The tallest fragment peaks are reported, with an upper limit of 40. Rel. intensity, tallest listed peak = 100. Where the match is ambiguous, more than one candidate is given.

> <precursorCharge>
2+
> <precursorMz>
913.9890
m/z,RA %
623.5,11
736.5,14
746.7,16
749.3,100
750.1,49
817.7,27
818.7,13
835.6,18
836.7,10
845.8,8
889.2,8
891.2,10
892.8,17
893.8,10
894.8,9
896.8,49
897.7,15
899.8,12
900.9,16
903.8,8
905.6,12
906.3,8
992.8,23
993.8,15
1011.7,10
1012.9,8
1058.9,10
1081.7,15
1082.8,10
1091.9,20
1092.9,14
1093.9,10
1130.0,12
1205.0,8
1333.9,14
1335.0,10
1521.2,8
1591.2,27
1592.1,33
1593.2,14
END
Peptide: HVAEADIVFVSVNTPTK, 90%
Monoisotopic mass: 1825.9574 Da
Precursor mass error: +3.3 ppm
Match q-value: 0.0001
Assigned peaks:
623.5 → b_6
736.5 → b_7
746.7 → y_7
817.7 → b_8-H2O
818.7 → b_8-H2O M+1
835.6 → b_8
836.7 → b_8 M+1
992.8 → y_9
993.8 → y_9 M+1
1081.7 → b_10
1082.8 → b_10 M+1
1091.9 → y_10
1092.9 → y_10 M+1
1205.0 → y_11
1591.2 → y_15
1592.1 → y_15 M+1

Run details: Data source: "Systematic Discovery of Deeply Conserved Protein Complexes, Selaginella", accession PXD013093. Taxonomy: Selaginella moellendorffii. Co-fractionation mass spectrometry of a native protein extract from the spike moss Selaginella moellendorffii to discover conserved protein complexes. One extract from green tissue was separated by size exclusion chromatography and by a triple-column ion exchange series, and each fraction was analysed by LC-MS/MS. Sample conditions: run type: fraction series; material: green tissue; extract: native protein extract, size exclusion chromatography; fraction: SEC fraction 20. For digestion, trypsin was used. The measurements were made on Orbitrap Fusion Lumos. MS2 resolution: low (0.5 m/z tolerance).